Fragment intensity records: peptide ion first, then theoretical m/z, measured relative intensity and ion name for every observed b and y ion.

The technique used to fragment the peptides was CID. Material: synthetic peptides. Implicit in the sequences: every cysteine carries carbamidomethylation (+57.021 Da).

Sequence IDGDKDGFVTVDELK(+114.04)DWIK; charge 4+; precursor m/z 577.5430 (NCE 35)
229.118 / 6 "b2"
260.197 / 1 "y2"
401.167 / 2 "b4"
402.224 / 4 "y5^2+"
424.693 / 1 "b8^2+"
446.276 / 3 "y3"
454.242 / 3 "y10^3+"
458.766 / 5 "y6^2+"
474.227 / 2 "b9^2+"
487.265 / 6 "y11^3+"
523.287 / 3 "y7^2+"
524.751 / 2 "b10^2+"
529.262 / 2 "b5"
536.287 / 2 "y12^3+"
555.294 / 2 "y13^3+"
561.303 / 8 "y4"
621.299 / 2 "b16^3+"
630.335 / 7 "y9^2+"
631.799 / 3 "b12^2+"
636.335 / 2 "y15^3+"
644.289 / 2 "b6"
674.677 / 3 "y16^3+"
680.859 / 14 "y10^2+"
683.325 / 4 "b17^3+"
693.685 / 100 "y17^3+"
696.320 / 5 "b13^2+"
701.310 / 1 "b7"
721.020 / 2 "b18^3+"
730.393 / 11 "y11^2+"
732.027 / 95 "y18^3+"
752.862 / 4 "b14^2+"
803.441 / 7 "y5"
832.438 / 1 "y13^2+"
848.378 / 5 "b8"
916.525 / 2 "y6"
947.447 / 2 "b9"
1024.484 / 6 "b17^2+"
1160.595 / 2 "y8"

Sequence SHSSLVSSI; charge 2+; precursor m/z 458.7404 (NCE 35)
132.102 / 3 "y1"
219.134 / 24 "y2"
225.098 / 1 "b2"
306.166 / 51 "y3"
349.677 / 1 "b7^2+"
393.193 / 21 "b8^2+"
405.234 / 8 "y4"
512.246 / 11 "b5"
611.315 / 100 "b6"
698.347 / 36 "b7"
785.379 / 39 "b8"

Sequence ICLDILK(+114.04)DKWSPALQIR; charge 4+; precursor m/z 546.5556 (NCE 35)
175.119 / 2 "y1"
208.634 / 2 "y3^2+"
265.176 / 11 "y4^2+"
274.122 / 14 "b2"
288.203 / 16 "y2"
349.221 / 100 "y6^2+"
387.206 / 4 "b3"
392.737 / 15 "y7^2+"
416.262 / 72 "y3"
467.252 / 5 "b10^3+"
485.777 / 18 "y8^2+"
496.262 / 23 "b11^3+"
502.233 / 24 "b4"
523.635 / 17 "y12^3+"
528.613 / 16 "b12^3+"
529.346 / 90 "y4"
552.292 / 2 "b13^3+"
561.330 / 19 "y13^3+"
589.987 / 42 "b14^3+"
599.672 / 3 "y14^3+"
600.383 / 30 "y5"
607.338 / 27 "y10^2+"
615.317 / 35 "b5"
632.673 / 17 "b15^3+"
637.367 / 25 "y15^3+"
670.368 / 6 "b16^3+"
690.710 / 13 "y16^3+"
697.436 / 43 "y6"
700.374 / 13 "b10^2+"
728.401 / 36 "b6"
743.890 / 33 "b11^2+"
784.468 / 7 "y7"
827.935 / 49 "b13^2+"
841.491 / 2 "y13^2+"
884.477 / 2 "b14^2+"
899.005 / 1 "y14^2+"
948.506 / 2 "b15^2+"
970.547 / 2 "y8"
1213.669 / 2 "y10"

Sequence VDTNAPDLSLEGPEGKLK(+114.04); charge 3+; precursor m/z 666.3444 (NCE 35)
215.103 / 6 "b2"
261.156 / 12 "y1"
316.150 / 3 "b3"
374.240 / 6 "y2"
393.229 / 47 "y6^2+"
421.740 / 32 "y7^2+"
430.193 / 4 "b4"
486.261 / 9 "y8^2+"
501.230 / 24 "b5"
502.335 / 10 "y3"
542.803 / 10 "y9^2+"
559.356 / 15 "y4"
586.320 / 9 "y10^2+"
598.283 / 8 "b6"
642.862 / 7 "y11^2+"
688.399 / 5 "y5"
700.375 / 3 "y12^2+"
713.310 / 5 "b7"
748.901 / 100 "y13^2+"
784.420 / 45 "y14^2+"
785.452 / 40 "y6"
812.397 / 2 "b16^2+"
826.394 / 5 "b8"
841.441 / 30 "y15^2+"
842.473 / 37 "y7"
868.939 / 9 "b17^2+"
891.965 / 48 "y16^2+"
913.426 / 4 "b9"
949.479 / 9 "y17^2+"
971.516 / 7 "y8"
1026.510 / 2 "b10"
1155.553 / 3 "b11"
1212.574 / 2 "b12"

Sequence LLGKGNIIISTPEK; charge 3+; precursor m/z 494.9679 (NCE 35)
227.175 / 6 "b2"
337.690 / 15 "y6^2+"
348.724 / 8 "b7^2+"
373.208 / 3 "y3"
394.232 / 8 "y7^2+"
405.266 / 63 "b8^2+"
412.292 / 3 "b4"
461.808 / 22 "b9^2+"
474.256 / 7 "y4"
505.324 / 2 "b10^2+"
555.848 / 1 "b11^2+"
561.288 / 31 "y5"
583.356 / 3 "b6"
628.864 / 47 "y12^2+"
674.372 / 100 "y6"
685.406 / 6 "y13^2+"
696.440 / 59 "b7"
787.456 / 4 "y7"
809.524 / 17 "b8"

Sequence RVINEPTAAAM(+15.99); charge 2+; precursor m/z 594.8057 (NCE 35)
237.090 / 34 "y2"
308.127 / 20 "y3"
369.261 / 2 "b3"
379.165 / 9 "y4"
441.246 / 4 "b8^2+"
476.764 / 20 "b9^2+"
480.212 / 4 "y5"
483.304 / 14 "b4"
512.283 / 43 "b10^2+"
577.265 / 100 "y6"
612.346 / 71 "b5"
706.308 / 7 "y7"
709.399 / 3 "b6"
810.447 / 16 "b7"
820.351 / 7 "y8"
881.484 / 62 "b8"
952.521 / 85 "b9"
1023.558 / 100 "b10"

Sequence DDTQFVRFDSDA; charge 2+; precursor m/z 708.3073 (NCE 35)
205.082 / 3 "y2"
231.061 / 2 "b2"
292.114 / 13 "y3"
332.109 / 12 "b3"
355.659 / 2 "y6^2+"
407.141 / 9 "y4"
431.706 / 2 "b7^2+"
460.167 / 12 "b4"
505.241 / 7 "b8^2+"
542.757 / 12 "y9^2+"
554.209 / 46 "y5"
562.754 / 25 "b9^2+"
593.280 / 30 "y10^2+"
606.270 / 27 "b10^2+"
607.236 / 57 "b5"
650.794 / 12 "y11^2+"
663.784 / 100 "b11^2+"
809.379 / 54 "y7"
862.405 / 73 "b7"
956.447 / 58 "y8"
1009.474 / 34 "b8"
1084.506 / 21 "y9"
1124.501 / 51 "b9"
1185.553 / 3 "y10"
1211.533 / 31 "b10"